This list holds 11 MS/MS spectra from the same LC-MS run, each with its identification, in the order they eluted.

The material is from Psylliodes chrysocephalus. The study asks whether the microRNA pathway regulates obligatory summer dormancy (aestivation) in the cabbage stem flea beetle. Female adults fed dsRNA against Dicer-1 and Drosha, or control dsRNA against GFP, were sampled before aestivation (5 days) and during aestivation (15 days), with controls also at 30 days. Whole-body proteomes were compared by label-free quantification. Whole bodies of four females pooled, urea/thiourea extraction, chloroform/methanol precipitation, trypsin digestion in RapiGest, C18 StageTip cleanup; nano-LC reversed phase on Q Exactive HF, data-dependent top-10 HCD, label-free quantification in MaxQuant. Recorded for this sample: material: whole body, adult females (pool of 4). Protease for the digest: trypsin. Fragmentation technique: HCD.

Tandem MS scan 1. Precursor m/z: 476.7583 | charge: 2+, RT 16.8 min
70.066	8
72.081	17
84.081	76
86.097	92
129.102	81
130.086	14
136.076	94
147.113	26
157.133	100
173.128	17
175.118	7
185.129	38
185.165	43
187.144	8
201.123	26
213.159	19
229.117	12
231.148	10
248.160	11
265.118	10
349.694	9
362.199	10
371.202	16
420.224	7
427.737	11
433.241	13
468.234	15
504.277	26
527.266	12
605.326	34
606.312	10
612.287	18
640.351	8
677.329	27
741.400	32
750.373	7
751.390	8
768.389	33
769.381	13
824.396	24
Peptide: ALYTAANTK
Chance of being right: 99%
Other contenders: -
Error: -0.5 ppm | Bonds covered: 6 of 8 | Taxon: Psylliodes chrysocephalus
Matched peaks:
Imm-K-NH3: 84.081
Imm-L/I: 86.097
y1-H2O+: 129.102
y1-NH3+: 130.086
Imm-Y: 136.076
y1+: 147.113
a2+: 157.133
b2+: 185.129
y2+: 248.160
int. YT: 265.118
y4+: 433.241
y5+: 504.277
y6+: 605.326
y7-H2O+: 750.373
y7+: 768.389

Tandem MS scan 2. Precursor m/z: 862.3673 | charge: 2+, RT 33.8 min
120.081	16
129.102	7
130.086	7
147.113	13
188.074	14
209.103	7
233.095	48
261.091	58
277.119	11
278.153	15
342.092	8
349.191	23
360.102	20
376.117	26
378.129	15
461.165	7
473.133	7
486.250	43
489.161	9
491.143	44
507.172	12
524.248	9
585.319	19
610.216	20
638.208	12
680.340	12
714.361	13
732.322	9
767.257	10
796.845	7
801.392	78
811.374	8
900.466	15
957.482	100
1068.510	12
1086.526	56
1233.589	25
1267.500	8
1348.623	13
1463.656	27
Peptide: MEDDFEGVSEVHAMK
Chance of being right: 99%
Other contenders: -
Error: -1.7 ppm | Bonds covered: 14 of 14 | Taxon: Psylliodes chrysocephalus
Matched peaks:
Imm-F: 120.081
y1-H2O+: 129.102
y1-NH3+: 130.086
y1+: 147.113
int. HA: 209.103
a2+: 233.095
b2+: 261.091
int. FE: 277.119
y2+: 278.153
int. EDD-H2O: 342.092
y3+: 349.191
int. EDD: 360.102
b3+: 376.117
int. DDF: 378.129
b4-H2O+: 473.133
y4+: 486.250
b4+: 491.143
int. EDDF: 507.172
y5+: 585.319
a5+: 610.216
b5+: 638.208
y6+: 714.361
y13++: 732.322
b6+: 767.257
y14++: 796.845
y7+: 801.392
y8+: 900.466
y9+: 957.482
y10-H2O+: 1068.510
y10+: 1086.526
y11+: 1233.589
y12+: 1348.623
y13+: 1463.656

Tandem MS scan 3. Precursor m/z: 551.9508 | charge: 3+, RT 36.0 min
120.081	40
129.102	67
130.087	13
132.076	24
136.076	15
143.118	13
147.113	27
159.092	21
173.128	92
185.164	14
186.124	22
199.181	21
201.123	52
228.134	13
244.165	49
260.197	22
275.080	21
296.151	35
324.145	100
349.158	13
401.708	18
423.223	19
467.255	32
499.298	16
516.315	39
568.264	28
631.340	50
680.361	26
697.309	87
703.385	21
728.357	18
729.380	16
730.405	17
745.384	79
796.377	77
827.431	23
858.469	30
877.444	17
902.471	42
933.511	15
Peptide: HWPFEVLNDSGKPK
Chance of being right: 99%
Other contenders: -
Error: -0.3 ppm | Bonds covered: 9 of 13 | Taxon: Psylliodes chrysocephalus
Matched peaks:
Imm-F: 120.081
y1-H2O+: 129.102
y1-NH3+: 130.087
y1+: 147.113
Imm-W: 159.092
int. GK: 186.124
int. LN: 228.134
y2+: 244.165
a2+: 296.151
b2+: 324.145
b5++: 349.158
y5+: 516.315
b4+: 568.264
y6+: 631.340
b5+: 697.309
y7-NH3+: 728.357
y7+: 745.384
b6+: 796.377
y8+: 858.469

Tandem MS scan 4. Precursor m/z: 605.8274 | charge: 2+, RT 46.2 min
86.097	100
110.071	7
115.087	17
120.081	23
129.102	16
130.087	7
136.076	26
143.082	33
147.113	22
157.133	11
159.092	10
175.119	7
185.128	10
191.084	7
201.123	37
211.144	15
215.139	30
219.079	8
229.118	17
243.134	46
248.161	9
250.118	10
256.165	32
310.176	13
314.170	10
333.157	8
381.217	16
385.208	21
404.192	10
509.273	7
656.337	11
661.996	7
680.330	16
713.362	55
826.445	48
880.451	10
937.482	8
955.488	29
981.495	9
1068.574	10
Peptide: AALELGFQAYK
Chance of being right: 99%
Other contenders: -
Error: +0.7 ppm | Bonds covered: 9 of 10 | Taxon: Psylliodes chrysocephalus
Matched peaks:
Imm-L/I: 86.097
a2+: 115.087
Imm-F: 120.081
y1-H2O+: 129.102
y1-NH3+: 130.087
Imm-Y: 136.076
b2+: 143.082
y1+: 147.113
int. AL-CO: 157.133
int. AL: 185.128
int. LE-CO: 215.139
int. LE: 243.134
b3+: 256.165
y2+: 310.176
int. ALE: 314.170
int. GFQ: 333.157
y3+: 381.217
b4+: 385.208
int. GFQA: 404.192
y4+: 509.273
y5+: 656.337
y6+: 713.362
y7+: 826.445
y8-H2O+: 937.482
y8+: 955.488
y9+: 1068.574

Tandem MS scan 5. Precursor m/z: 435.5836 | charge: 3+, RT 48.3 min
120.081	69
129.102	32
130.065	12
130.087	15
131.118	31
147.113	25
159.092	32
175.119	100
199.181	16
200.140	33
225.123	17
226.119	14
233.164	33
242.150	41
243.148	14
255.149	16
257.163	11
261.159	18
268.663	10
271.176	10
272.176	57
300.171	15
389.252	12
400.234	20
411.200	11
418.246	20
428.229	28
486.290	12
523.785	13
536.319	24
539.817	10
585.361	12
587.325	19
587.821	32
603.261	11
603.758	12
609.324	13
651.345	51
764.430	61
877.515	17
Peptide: IQWIIDFNKK
Chance of being right: 99%
Other contenders: -
Error: +0.1 ppm | Bonds covered: 7 of 9 | Taxon: Psylliodes chrysocephalus
Matched peaks:
Imm-F: 120.081
y1-H2O+: 129.102
y1-NH3+: 130.087
y1+: 147.113
Imm-W: 159.092
b2-NH3+: 225.123
b2+: 242.150
y4++: 268.663
int. WI-CO: 272.176
int. WI: 300.171
y3+: 389.252
a3+: 400.234
b3-NH3+: 411.200
b3+: 428.229
y8-NH3++: 523.785
y4+: 536.319
y9-H2O++: 587.325
y9-NH3++: 587.821
y5+: 651.345
y6+: 764.430
y7+: 877.515

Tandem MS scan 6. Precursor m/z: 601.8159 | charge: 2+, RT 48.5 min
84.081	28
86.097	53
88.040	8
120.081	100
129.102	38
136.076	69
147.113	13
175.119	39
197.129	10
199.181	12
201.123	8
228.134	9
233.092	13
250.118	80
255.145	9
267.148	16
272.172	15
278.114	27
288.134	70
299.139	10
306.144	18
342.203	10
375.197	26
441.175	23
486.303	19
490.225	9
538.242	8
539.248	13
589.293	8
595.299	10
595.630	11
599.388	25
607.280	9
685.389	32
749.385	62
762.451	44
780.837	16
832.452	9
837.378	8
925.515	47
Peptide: NYYYLTLPR
Chance of being right: 99%
Other contenders: -
Error: +3.4 ppm | Bonds covered: 6 of 8 | Taxon: Psylliodes chrysocephalus
Matched peaks:
Imm-L/I: 86.097
Imm-Y: 136.076
y1+: 175.119
a2+: 250.118
y2-NH3+: 255.145
y2+: 272.172
b2+: 278.114
b3+: 441.175
y4+: 486.303
y5+: 599.388
y6+: 762.451
y7+: 925.515

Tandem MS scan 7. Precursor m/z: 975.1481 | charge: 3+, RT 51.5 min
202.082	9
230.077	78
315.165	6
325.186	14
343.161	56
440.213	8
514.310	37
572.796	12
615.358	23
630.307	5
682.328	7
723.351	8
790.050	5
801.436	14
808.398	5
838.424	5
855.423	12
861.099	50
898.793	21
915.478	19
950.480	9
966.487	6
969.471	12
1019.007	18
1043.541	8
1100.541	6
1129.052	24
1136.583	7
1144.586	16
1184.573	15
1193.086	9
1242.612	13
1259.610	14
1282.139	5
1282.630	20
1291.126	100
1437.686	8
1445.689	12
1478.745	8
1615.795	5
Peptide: NDLPVQGYHGVQGLWDTQNWTPNKR
Chance of being right: 99%
Other contenders: -
Error: +2.2 ppm | Bonds covered: 17 of 24 | Taxon: Psylliodes chrysocephalus
Matched peaks:
a2+: 202.082
b2+: 230.077
a3+: 315.165
int. PVQ: 325.186
b3+: 343.161
b4+: 440.213
y4+: 514.310
y9++: 572.796
y5+: 615.358
y10++: 630.307
int. PVQGYH: 682.328
y11++: 723.351
y6+: 801.436
y13++: 808.398
y22+++: 861.099
y23+++: 898.793
y7+: 915.478
y16++: 950.480
parent-NH3+++: 969.471
y17++: 1019.007
y8+: 1043.541
y18++: 1100.541
y19++: 1129.052
y9+: 1144.586
y20-NH3++: 1184.573
y20++: 1193.086
y21++: 1242.612
y10+: 1259.610
y22-H2O++: 1282.139
y22-NH3++: 1282.630
y22++: 1291.126
y11+: 1445.689
b14+: 1478.745
y13+: 1615.795

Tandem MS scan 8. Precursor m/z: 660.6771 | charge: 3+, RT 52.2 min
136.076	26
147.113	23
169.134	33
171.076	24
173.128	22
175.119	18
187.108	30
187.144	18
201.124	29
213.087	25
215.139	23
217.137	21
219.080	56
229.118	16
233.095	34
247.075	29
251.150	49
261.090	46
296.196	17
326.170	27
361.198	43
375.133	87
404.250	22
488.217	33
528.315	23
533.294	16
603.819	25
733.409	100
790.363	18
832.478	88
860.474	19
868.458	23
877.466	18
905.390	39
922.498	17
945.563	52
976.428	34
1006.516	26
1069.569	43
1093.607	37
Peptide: MEVEVEGIPKPSVQFYK
Chance of being right: 90%
Other contenders: -
Error: +1.0 ppm | Bonds covered: 4 of 16 | Taxon: Psylliodes chrysocephalus
Matched peaks:
Imm-Y: 136.076
y1+: 147.113
a2+: 233.095
b2+: 261.090
y15++: 860.474
y7+: 868.458
y9+: 1093.607

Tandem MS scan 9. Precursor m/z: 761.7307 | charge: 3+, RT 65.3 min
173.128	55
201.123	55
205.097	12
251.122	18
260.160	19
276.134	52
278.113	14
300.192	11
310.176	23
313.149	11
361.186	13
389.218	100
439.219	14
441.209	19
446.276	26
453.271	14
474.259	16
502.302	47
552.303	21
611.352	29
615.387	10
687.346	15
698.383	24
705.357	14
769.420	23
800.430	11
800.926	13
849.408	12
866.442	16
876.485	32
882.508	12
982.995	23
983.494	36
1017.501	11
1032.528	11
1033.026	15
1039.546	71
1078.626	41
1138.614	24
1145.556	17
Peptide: FGVGISGSPSQQVYNPILEYK
Chance of being right: 99%
Other contenders: -
Error: +5.2 ppm | Bonds covered: 10 of 20 | Taxon: Psylliodes chrysocephalus
Matched peaks:
b2+: 205.097
y2+: 310.176
int. PSQ: 313.149
b4+: 361.186
y3+: 439.219
int. PSQQ: 441.209
int. PILE: 453.271
y4+: 552.303
b8-H2O+: 687.346
b8+: 705.357
y7+: 876.485
b11+: 1017.501
y8+: 1039.546
y9+: 1138.614
b12+: 1145.556

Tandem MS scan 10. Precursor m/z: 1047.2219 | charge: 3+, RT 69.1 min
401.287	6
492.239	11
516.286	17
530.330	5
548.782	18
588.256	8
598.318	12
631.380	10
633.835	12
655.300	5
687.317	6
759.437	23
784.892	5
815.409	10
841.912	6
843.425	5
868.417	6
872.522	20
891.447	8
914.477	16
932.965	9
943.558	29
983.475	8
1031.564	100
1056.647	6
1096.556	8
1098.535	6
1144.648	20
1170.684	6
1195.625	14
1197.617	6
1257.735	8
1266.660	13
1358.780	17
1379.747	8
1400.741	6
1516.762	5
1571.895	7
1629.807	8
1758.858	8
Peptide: VKPSTGC[Carbamidomethyl]LAPGESANVNVTLLPGFQLGGLSR
Chance of being right: 90%
Other contenders: -
Error: -1.8 ppm | Bonds covered: 7 of 30 | Taxon: Psylliodes chrysocephalus
Matched peaks:
y10++: 516.286
b16++: 784.892
b17++: 841.912
b18++: 891.447
b9+: 914.477
b19-H2O++: 932.965
y10+: 1031.564
y11+: 1144.648
y12+: 1257.735
y13+: 1358.780
y15+: 1571.895

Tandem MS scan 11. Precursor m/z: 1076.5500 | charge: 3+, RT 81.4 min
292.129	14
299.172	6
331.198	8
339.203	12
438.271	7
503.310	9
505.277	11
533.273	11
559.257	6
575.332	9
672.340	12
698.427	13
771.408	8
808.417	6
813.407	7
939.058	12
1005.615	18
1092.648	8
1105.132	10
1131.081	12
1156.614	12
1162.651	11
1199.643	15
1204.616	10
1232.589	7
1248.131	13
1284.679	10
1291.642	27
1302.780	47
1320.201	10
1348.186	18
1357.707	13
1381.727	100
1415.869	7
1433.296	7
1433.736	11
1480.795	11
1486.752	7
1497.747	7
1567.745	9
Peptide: AYGAGLLSSFGELQYALEGTPEIRPFEPSK
Chance of being right: 90%
Other contenders: -
Error: +2.9 ppm | Bonds covered: 11 of 29 | Taxon: Psylliodes chrysocephalus
Matched peaks:
b3+: 292.129
int. GAGL: 299.172
y3+: 331.198
a6+: 505.277
b6+: 533.273
y20++: 1131.081
y10+: 1199.643
y21++: 1204.616
y22++: 1248.131
y23++: 1291.642
y24++: 1348.186
y12+: 1357.707
y13+: 1486.752
b28++: 1497.747